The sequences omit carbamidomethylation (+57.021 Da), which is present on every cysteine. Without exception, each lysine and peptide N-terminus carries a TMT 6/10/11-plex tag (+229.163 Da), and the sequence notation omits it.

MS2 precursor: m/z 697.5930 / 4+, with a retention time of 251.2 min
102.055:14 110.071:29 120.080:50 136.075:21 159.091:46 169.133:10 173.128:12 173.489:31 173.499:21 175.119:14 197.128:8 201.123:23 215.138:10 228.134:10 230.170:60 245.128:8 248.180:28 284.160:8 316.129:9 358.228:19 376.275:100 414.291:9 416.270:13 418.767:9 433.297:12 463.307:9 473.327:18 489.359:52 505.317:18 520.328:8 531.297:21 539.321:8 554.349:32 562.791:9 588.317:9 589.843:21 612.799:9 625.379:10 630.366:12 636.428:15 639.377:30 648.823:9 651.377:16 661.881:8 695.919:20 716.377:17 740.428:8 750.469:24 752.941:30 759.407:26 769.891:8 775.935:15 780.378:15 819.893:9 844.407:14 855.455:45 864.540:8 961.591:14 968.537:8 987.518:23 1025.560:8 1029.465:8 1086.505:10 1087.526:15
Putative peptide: SVDGQEDSIWELLNQAQEHFGR (0.90)
Mods: only the fixed ones | Precursor mass error: -1.2 ppm | Intensity explained: 25% | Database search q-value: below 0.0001 | Measured neutral mass: 2786.343 Da
Assigned peaks: E immonium = 102.055; H immonium = 110.071; F immonium = 120.080; W immonium = 159.091; y1 = 175.119; tag ion = 230.170; b2 = 416.270; b3 = 531.297; b4 = 588.317; b5 = 716.377; y7 = 844.407; b8-H2O = 1029.465; y9 = 1086.505

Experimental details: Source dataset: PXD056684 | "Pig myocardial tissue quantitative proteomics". The sample was prepared from Sus scrofa domesticus. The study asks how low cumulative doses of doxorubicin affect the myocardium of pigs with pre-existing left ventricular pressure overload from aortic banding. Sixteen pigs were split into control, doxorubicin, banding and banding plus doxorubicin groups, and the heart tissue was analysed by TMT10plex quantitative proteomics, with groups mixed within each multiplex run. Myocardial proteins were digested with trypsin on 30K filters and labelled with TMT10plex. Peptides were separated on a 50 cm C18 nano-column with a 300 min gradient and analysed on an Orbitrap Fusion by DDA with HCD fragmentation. Experimental condition: strain: Large White; material: myocardial tissue. The peptides come from proteins digested with trypsin. Instrument and fragmentation method: Orbitrap Fusion, HCD.